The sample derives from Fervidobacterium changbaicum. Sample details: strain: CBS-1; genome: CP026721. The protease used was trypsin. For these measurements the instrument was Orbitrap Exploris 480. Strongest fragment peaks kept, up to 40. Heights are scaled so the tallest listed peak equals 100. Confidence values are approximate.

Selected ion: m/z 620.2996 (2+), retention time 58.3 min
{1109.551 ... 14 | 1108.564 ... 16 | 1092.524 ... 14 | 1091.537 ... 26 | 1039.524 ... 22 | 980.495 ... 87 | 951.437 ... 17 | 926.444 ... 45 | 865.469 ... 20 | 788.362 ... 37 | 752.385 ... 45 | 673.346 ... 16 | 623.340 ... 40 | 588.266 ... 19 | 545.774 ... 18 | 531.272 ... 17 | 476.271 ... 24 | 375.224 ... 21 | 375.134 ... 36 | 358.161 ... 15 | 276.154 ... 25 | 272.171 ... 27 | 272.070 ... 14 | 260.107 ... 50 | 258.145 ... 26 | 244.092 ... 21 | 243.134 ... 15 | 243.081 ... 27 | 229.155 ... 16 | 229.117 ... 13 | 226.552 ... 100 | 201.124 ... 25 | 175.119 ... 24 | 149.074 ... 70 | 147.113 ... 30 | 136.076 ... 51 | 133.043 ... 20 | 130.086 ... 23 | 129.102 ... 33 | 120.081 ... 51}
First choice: MQDIEFTVEK
ID confidence: confident
Calculated monoisotopic mass: 1238.5853 Da
Mass error: -0.5 ppm
Matched intensity: 57%
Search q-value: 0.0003
Neutral mass: 1238.585 Da
Cleavage: one end was not made by the enzyme
Peak assignments:
{1109.551 ... 14 <unknown> | 1108.564 ... 16 <y9> | 1092.524 ... 14 <unknown> | 1091.537 ... 26 <y9-NH3> | 1039.524 ... 22 <unknown> | 980.495 ... 87 <y8> | 951.437 ... 17 <unknown> | 926.444 ... 45 <unknown> | 865.469 ... 20 <y7> | 788.362 ... 37 <unknown> | 752.385 ... 45 <y6> | 673.346 ... 16 <unknown> | 623.340 ... 40 <y5> | 588.266 ... 19 <unknown> | 545.774 ... 18 <y9-H2O 2+> | 531.272 ... 17 <unknown> | 476.271 ... 24 <y4> | 375.224 ... 21 <y3> | 375.134 ... 36 <b3> | 358.161 ... 15 <internal-DIE> | 276.154 ... 25 <y2> | 272.171 ... 27 <unknown> | 272.070 ... 14 <unknown> | 260.107 ... 50 <b2> | 258.145 ... 26 <y2-H2O> | 244.092 ... 21 <internal-QD> | 243.134 ... 15 <internal-IE> | 243.081 ... 27 <b2-NH3> | 229.155 ... 16 <unknown> | 229.117 ... 13 <internal-DI> | 226.552 ... 100 <unknown> | 201.124 ... 25 <internal-TV> | 175.119 ... 24 <unknown> | 149.074 ... 70 <unknown> | 147.113 ... 30 <y1> | 136.076 ... 51 <unknown> | 133.043 ... 20 <unknown> | 130.086 ... 23 <y1-NH3> | 129.102 ... 33 <y1-H2O> | 120.081 ... 51 <immonium F>}